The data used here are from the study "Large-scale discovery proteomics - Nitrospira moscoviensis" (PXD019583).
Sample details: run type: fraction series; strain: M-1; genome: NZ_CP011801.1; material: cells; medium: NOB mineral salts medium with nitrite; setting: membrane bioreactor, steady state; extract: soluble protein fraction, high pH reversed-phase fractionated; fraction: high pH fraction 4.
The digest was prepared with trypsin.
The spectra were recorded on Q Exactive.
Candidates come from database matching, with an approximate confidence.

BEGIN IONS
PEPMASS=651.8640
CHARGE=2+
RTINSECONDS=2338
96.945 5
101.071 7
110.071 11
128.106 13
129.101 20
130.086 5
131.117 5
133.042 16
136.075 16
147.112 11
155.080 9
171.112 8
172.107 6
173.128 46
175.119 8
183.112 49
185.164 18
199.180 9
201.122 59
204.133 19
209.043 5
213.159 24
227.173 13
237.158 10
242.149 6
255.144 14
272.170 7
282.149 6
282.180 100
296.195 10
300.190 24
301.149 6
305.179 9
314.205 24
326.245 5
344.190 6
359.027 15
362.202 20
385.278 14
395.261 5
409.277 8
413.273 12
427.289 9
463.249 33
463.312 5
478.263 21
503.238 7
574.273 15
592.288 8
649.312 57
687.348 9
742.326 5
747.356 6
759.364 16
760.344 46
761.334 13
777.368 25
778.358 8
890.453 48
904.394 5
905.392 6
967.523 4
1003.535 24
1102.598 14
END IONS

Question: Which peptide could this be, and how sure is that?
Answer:
#1 VTVLLQGETGTGK | confident

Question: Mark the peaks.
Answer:
- immonium Q, 101.07
- y1-H2O, 129.10
- y1-NH3, 130.09
- y1, 147.11
- a2, 173.13
- b2-H2O, 183.11
- int(VL-CO), 185.16
- int(LL-CO), 199.18
- b2, 201.12
- y2, 204.13
- int(VL), 213.16
- int(LL), 227.17
- int(LQ), 242.15
- b3-H2O, 282.18
- int(TVL-H2O), 296.20
- b3, 300.19
- y3, 305.18
- int(TVL), 314.21
- y4-H2O, 344.19
- y4, 362.20
- a4, 385.28
- b4-H2O, 395.26
- b4, 413.27
- int(TVLL), 427.29
- y5, 463.25
- y6, 592.29
- y7, 649.31
- y8-H2O, 759.36
- y8-NH3, 760.34
- y8, 777.37
- y9, 890.45
- y10, 1003.54
- y11, 1102.60

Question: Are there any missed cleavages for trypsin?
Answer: None were missed.

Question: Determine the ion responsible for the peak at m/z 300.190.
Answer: m/z 300.190 is identified as b3, representing the first 3 residues (VTV), charge 1+.

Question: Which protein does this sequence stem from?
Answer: Sigma-54 dependent transcriptional regulator (NITMOv2_3257, A0A0K2GG98), residues 166 to 178; number of other genes with the same peptide: 1.